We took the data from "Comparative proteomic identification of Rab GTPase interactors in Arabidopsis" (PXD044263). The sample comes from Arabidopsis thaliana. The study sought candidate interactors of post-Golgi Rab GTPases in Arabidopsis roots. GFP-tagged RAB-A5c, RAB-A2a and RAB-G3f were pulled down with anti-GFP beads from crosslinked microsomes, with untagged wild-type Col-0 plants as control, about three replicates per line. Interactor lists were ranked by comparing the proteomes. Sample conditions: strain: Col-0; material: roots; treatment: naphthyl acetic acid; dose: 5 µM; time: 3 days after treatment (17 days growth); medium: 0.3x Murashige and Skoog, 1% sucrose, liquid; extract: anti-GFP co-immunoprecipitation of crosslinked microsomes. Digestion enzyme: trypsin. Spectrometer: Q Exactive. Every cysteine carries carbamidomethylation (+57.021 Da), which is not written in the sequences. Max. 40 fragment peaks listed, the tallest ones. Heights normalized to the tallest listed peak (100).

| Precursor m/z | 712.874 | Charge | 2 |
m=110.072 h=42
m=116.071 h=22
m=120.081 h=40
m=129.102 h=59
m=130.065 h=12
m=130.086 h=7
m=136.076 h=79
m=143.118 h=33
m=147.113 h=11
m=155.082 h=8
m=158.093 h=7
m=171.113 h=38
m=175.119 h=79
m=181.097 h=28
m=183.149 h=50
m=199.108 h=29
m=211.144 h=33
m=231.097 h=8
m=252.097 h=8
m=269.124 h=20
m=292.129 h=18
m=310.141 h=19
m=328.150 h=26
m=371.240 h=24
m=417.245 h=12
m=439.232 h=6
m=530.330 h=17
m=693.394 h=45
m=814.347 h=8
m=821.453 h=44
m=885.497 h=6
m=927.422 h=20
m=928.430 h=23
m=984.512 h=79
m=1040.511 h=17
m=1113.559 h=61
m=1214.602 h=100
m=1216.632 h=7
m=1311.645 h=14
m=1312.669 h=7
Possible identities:
#1 LPTEYQYLLER | 99%
Calculated monoisotopic mass: 1423.7347 Da
Cleavages seen: 8 of 10
Measured neutral mass: 1423.733 Da
Order not fixed by the main ion series: L1-P2, L9-E10
Peak labels: [(175.119, "y1"), (417.245, "y3"), (530.330, "y4"), (693.394, "y5"), (821.453, "y6"), (984.512, "y7"), (1113.559, "y8"), (1214.602, "y9"), (211.144, "b2"), (158.093, "y1-NH3"), (183.149, "a2"), (171.113, "internal PT-CO"), (181.097, "internal PT-H2O"), (199.108, "internal PT"), (231.097, "internal TE"), (292.129, "internal YQ"), (310.141, "internal PTE-H2O"), (328.150, "internal PTE"), (136.076, "imm(Y)")]